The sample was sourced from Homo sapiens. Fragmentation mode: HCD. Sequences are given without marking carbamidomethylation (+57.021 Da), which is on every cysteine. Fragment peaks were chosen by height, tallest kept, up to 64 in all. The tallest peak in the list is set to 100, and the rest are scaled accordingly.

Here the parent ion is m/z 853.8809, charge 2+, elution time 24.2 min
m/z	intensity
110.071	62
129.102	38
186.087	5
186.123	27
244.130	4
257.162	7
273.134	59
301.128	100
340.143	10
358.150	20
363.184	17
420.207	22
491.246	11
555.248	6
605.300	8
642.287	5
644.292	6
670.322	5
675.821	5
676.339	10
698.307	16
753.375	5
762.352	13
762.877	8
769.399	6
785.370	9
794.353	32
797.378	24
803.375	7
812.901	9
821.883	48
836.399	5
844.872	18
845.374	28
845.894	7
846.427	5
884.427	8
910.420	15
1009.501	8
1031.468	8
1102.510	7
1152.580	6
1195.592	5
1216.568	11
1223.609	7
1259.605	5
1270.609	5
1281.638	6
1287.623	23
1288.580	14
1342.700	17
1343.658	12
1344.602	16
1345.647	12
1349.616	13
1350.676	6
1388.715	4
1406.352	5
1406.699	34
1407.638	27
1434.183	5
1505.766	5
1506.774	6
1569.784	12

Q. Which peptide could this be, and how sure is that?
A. HYGPGWVSM[+15.9949]ANAGKDT
ID confidence: 0.99

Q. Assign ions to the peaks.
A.
363.184,y3 +KDT
420.207,y4 +G
491.246,y5 +A
605.300,y6 +N
676.339,y7 +A
1349.616,y13
301.128,b2 +HY
358.150,b3 +G
698.307,b6 +PGW
797.378,b7 +V
644.292,b12 2+
1344.602,b13 +G
794.353,b15 2+ +KD
340.143,b3-H2O
273.134,a2
821.883,p-CH4SO 2+
844.872,p-H2O 2+
845.374,p-NH3 2+
186.087,int. AN
186.123,int. GK
244.130,int. KD
257.162,int. AGK
110.071,immonium H

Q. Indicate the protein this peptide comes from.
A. Peptidyl-prolyl cis-trans isomerase B (PPIB, P23284), residues 132 to 147.

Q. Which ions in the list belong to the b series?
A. b2, b3, b6, b7, b12, b13 and b15.